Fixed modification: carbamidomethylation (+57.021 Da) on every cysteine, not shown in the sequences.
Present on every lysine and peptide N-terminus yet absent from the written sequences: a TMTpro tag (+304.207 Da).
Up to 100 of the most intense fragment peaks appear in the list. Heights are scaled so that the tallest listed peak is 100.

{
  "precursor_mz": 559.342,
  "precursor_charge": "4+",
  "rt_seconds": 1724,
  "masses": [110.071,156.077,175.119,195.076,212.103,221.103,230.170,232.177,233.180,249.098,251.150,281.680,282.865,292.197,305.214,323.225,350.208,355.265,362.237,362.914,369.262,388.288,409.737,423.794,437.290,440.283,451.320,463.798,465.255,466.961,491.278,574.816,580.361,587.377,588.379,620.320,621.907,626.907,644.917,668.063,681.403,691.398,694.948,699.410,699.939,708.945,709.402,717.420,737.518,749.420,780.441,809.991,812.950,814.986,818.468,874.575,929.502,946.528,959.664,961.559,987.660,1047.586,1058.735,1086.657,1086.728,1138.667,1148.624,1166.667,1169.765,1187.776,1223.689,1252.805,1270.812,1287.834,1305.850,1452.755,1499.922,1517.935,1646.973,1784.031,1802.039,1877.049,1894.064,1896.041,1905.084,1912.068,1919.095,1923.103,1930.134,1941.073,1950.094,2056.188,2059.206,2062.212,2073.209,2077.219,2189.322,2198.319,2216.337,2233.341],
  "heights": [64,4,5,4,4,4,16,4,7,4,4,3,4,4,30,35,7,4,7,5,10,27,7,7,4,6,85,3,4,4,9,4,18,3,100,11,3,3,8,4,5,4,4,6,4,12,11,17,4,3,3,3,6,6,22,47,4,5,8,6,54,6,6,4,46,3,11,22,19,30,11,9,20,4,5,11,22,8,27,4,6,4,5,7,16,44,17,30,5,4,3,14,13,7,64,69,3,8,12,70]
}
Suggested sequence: KHLVTTQTEHK
Probability: 0.99
Calculated monoisotopic mass: 2233.3364 Da; Matched intensity: 50%; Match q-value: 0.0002; Neutral mass: 2233.339 Da; Order not shown by the fragments: none
Ion assignments: 451.32: y1 | 588.38: y2 | 717.42: y3 | 818.47: y4 | 409.74: y4(2+) | 946.53: y5 | 1148.62: y7 | 574.82: y7(2+) | 749.42: y10(2+) | 737.52: b1 | 369.26: b1(2+) | 874.58: b2 | 292.20: b2(3+) | 987.66: b3 | 1086.73: b4 | 362.91: b4(3+) | 1187.78: b5 | 644.92: b6(2+) | 708.95: b7(2+) | 1517.94: b8 | 1646.97: b9 | 1784.03: b10 | 699.41: y3-H2O | 350.21: y3-H2O(2+) | 929.50: y5-NH3 | 465.26: y5-NH3(2+) | 1169.77: b5-H2O | 1270.81: b6-H2O | 699.94: b7-H2O(2+) | 1499.92: b8-H2O | 814.99: b9-H2O(2+) | 959.66: a3 | 1058.74: a4 | 251.15: int HL | 110.07: imm. H | 305.21: tag ion

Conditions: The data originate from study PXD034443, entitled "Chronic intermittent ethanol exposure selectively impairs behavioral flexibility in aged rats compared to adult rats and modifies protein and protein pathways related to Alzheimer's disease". The sample was sourced from Rattus norvegicus. Sample conditions: material: hippocampus; time: young adult (8 weeks old at start); tmt mix: ethanol gavage and water gavage rats; fraction: 14. Proteins were digested with trypsin. Analysis was carried out on Q Exactive HF.